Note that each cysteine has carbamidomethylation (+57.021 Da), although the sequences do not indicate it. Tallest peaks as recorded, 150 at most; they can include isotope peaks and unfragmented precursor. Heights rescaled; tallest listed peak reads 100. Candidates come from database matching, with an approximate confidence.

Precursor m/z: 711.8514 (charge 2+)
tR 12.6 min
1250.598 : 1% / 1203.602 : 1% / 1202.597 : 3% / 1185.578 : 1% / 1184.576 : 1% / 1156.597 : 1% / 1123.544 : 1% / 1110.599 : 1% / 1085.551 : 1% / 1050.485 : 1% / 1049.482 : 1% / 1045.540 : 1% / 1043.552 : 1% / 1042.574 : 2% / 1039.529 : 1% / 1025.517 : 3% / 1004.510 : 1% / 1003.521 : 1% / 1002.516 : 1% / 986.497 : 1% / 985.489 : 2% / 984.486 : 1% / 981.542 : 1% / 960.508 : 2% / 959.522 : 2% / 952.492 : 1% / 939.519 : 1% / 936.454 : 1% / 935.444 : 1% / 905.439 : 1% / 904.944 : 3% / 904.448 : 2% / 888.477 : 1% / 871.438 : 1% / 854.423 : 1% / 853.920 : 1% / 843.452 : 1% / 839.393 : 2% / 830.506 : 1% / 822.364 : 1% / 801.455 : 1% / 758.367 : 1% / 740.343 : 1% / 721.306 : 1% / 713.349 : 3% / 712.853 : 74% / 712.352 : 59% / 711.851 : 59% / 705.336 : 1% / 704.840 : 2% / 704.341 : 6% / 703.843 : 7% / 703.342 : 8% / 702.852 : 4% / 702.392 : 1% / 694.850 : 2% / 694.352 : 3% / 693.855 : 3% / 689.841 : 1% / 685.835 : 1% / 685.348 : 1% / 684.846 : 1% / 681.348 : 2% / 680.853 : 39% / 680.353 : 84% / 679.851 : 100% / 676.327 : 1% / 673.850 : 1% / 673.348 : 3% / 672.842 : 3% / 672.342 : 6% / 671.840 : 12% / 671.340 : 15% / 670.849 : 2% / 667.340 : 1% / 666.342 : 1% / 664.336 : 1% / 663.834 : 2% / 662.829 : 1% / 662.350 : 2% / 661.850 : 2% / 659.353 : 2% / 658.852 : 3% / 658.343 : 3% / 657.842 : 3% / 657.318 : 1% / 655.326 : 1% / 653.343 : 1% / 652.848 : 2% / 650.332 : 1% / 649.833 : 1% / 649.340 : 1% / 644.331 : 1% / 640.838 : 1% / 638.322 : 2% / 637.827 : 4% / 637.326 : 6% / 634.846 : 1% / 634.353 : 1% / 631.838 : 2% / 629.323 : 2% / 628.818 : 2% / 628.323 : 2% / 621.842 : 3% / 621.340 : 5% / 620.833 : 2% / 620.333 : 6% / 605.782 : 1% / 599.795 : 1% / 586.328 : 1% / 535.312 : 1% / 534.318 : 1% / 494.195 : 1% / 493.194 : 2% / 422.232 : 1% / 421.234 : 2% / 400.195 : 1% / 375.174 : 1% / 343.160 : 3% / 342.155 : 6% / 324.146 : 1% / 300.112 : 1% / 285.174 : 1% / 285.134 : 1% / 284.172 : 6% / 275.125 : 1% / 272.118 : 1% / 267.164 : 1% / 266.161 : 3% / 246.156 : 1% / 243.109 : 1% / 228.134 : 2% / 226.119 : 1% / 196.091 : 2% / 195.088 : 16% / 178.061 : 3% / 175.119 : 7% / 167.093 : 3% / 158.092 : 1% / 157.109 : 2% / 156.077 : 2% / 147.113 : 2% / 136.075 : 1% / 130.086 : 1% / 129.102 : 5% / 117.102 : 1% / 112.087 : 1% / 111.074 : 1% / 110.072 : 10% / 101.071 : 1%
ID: RCM(+15.99)GTVTLNQAR, probability 90%
Modifications: oxidation on M3
Elemental formula: C55H99N21O19S2
Theoretical neutral mass: 1421.6868 Da
Mass error: +1.0 ppm
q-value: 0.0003
Protein: Cathelicidin antimicrobial peptide (CAMP, P49913)
Residues: 107-118
Peak identities:
immonium Q	101.071
immonium R-NH3	112.087
y1-H2O	157.109
y1-NH3	158.092
y1	175.119
y2	246.156
b2-NH3	300.112
b6-CH4SO	657.318
parent-CH4SO++	679.851
parent-CH4SO++ 13C	680.353
parent-CH4SO++ 13C2	680.853
y6	702.392
parent-H2O++	702.852
parent-NH3++	703.342
parent-NH3++ 13C	703.843
parent-NH3++ 13C2	704.341
parent-NH3++ 13C3	704.840
parent++	711.851
parent++ 13C	712.352
parent++ 13C2	712.853
parent++ 13C3	713.349
b6	721.306
b7-CH4SO	758.367
y7	801.455
b7	822.364
b8	935.444
b8 13C	936.454
y9	959.522
b9-CH4SO	985.489
b9-CH4SO 13C	986.497
b9	1049.482
b9 13C	1050.485
y11-CH4SO	1202.597
y11-CH4SO 13C	1203.602

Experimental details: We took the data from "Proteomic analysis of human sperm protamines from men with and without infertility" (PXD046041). This one is from Homo sapiens. Sample conditions: material: sperm; extract: acid-extracted protamines, gel bands of protamine 1 and 2. The peptides result from digestion with trypsin. Recorded on Orbitrap Fusion Lumos.